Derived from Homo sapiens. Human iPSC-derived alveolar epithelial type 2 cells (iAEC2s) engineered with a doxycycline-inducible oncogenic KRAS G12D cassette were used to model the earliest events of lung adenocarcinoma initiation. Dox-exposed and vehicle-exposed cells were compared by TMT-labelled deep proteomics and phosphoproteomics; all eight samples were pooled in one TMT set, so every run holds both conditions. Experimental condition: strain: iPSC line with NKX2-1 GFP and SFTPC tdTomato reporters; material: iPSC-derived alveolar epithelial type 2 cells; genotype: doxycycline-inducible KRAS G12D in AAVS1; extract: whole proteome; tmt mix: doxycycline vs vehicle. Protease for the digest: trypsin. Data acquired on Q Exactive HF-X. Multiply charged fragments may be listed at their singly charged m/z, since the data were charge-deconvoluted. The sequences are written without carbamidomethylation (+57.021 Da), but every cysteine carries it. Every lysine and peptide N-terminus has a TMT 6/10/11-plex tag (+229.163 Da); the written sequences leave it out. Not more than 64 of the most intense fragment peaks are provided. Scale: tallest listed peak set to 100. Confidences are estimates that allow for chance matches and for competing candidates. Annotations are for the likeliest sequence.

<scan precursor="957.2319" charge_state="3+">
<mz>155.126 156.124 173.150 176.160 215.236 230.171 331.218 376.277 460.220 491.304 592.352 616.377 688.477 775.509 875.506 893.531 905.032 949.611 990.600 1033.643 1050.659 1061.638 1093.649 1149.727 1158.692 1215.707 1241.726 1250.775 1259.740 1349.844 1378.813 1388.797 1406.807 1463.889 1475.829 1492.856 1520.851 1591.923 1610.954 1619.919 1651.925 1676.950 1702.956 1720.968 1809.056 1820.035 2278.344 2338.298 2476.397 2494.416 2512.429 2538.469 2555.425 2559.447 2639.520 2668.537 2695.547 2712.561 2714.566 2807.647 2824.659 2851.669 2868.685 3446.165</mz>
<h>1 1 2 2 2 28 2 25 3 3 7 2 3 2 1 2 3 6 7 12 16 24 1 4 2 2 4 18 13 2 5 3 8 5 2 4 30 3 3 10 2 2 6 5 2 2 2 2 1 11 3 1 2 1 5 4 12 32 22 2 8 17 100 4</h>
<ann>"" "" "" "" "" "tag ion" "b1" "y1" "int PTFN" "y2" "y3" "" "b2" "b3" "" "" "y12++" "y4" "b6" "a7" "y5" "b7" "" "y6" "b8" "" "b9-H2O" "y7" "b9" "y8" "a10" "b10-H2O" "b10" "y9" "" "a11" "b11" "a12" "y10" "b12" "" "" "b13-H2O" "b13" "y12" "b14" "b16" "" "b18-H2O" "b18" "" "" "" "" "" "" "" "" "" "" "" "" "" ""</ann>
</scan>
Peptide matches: {"TKSTGGAPTFNVTVTKTDK": "99%"}
Mods: only the fixed ones
Calculated mass: 2868.6732 Da
Precursor error: +0.2 ppm
Matched intensity: 55%
From protein: Profilin-1 (PFN1, P07737)
Species: Homo sapiens
Observed mass: 2868.674 Da
Stretches of unproven order: T4-G6